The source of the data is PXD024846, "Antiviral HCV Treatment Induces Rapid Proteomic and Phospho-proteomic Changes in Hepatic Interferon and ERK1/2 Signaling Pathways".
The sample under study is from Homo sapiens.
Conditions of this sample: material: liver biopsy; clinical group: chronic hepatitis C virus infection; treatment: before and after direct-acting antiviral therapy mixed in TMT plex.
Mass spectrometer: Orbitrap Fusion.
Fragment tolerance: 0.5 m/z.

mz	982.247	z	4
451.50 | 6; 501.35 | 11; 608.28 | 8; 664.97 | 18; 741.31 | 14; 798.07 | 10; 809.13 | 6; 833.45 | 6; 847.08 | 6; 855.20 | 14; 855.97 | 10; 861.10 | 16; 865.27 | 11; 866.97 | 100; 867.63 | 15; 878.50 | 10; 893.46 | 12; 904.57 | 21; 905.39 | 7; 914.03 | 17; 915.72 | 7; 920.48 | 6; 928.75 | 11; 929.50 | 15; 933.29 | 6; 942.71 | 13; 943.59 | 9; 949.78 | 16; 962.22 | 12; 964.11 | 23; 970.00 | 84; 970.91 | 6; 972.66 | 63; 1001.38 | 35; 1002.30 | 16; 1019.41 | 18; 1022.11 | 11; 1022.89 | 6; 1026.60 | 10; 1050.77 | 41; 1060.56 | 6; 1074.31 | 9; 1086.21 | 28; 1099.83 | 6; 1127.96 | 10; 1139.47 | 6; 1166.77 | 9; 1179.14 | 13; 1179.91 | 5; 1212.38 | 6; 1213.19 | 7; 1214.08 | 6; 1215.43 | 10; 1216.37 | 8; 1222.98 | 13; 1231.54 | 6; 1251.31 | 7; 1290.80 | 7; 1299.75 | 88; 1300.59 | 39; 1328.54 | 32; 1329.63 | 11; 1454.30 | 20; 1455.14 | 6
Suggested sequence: unidentified
Measured neutral mass: 3924.959 Da